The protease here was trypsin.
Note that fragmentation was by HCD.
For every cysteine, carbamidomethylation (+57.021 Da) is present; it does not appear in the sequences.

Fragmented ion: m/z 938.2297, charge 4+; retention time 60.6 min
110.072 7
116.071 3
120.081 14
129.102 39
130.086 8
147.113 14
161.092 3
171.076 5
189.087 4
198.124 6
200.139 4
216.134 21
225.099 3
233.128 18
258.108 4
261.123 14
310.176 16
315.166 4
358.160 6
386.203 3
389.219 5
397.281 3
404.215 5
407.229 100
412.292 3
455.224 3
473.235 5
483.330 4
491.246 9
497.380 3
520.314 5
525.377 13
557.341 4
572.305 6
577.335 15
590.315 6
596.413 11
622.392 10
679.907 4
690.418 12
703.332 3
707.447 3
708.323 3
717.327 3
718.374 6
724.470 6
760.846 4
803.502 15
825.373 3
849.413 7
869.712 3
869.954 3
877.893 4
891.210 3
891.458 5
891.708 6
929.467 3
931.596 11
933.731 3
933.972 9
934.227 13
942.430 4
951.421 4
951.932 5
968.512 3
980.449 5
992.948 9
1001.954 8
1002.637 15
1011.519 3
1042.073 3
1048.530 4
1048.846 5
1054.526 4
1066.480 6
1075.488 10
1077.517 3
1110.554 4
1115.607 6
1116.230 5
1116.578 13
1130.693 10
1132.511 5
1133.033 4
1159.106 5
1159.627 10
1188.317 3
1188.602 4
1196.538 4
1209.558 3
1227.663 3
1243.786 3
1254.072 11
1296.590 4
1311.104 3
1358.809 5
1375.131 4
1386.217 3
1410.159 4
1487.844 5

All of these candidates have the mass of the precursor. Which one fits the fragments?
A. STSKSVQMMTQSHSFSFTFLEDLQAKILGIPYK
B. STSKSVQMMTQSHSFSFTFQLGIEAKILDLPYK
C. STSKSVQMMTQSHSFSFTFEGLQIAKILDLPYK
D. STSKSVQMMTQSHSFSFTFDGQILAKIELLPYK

Answer: A
Matching b and y ions: 38 for A, 26 for B, 26 for C and 26 for D.

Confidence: high
Fragment ions:
147.113	y1
310.176	y2
407.229	y3
520.314	y4
577.335	y5
690.418	y6
803.502	y7
931.596	y8
1002.637	y9
1130.693	y10
1243.786	y11
622.392	y11^2
1358.809	y12
679.907	y12^2
1487.844	y13
1042.073	y18^2
1115.607	y19^2
1227.663	y21^2
1011.519	y26^3
1116.230	y29^3
891.210	y31^4
189.087	b2
404.215	b4
491.246	b5
590.315	b6
718.374	b7
849.413	b8
980.449	b9
1209.558	b11
1296.590	b12
717.327	b13^2
760.846	b14^2
877.893	b16^2
951.421	b17^2
1001.954	b18^2
1075.488	b19^2
1196.538	b21^2
1254.072	b22^2
1410.159	b25^2
129.102	y1-H2O
130.086	y1-NH3
389.219	y3-H2O
557.341	y10-NH3^2
171.076	b2-H2O
258.108	b3-H2O
386.203	b4-H2O
473.235	b5-H2O
572.305	b6-H2O
708.323	b13-H2O^2
825.373	b15-H2O^2
942.430	b17-H2O^2
992.948	b18-H2O^2
1066.480	b19-H2O^2
161.092	a2
933.731	prec-H2O^4
933.972	prec-NH3^4
198.124	internal SK-H2O
200.139	internal AK
216.134	internal SK
225.099	internal SH
233.128	internal PY-CO
261.123	internal PY
315.166	internal SVQ
358.160	internal LED
397.281	internal ILGI
412.292	internal KILG
110.072	H immonium
120.081	F immonium
891.458	y31^4 iso1
891.708	y31^4 iso2
934.227	prec-NH3^4 iso1